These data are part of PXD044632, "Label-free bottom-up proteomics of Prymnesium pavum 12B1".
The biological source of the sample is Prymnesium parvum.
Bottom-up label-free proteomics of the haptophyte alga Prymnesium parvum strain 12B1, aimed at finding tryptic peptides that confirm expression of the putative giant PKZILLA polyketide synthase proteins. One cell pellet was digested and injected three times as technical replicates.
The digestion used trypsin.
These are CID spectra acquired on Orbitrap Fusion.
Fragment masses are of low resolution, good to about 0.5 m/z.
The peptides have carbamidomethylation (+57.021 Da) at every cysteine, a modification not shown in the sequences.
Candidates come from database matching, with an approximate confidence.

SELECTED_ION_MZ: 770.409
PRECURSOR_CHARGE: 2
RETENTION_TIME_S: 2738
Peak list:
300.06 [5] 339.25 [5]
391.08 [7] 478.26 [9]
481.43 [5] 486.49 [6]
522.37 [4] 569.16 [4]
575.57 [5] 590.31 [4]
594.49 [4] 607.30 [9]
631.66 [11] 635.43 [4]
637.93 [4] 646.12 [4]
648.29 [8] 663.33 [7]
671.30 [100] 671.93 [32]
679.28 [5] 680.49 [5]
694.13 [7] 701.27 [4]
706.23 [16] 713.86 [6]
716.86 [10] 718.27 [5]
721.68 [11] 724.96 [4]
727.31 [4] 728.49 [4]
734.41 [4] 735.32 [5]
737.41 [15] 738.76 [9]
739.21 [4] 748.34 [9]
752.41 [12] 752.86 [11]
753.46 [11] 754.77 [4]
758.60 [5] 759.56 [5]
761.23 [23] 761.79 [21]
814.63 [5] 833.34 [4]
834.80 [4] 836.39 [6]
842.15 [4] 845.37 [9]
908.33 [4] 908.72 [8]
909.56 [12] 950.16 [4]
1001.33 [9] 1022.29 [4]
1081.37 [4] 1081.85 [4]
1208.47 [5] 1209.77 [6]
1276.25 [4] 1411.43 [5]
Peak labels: 391.08 -> y3+; 522.37 -> b5-NH3+; 590.31 -> y5+; 671.30 -> y13++; 761.23 -> parent-H2O++; 1001.33 -> y10+
Interpretation: VVPNEGPDAAAKPFK [0.70]
Measured neutral mass: 1538.803 Da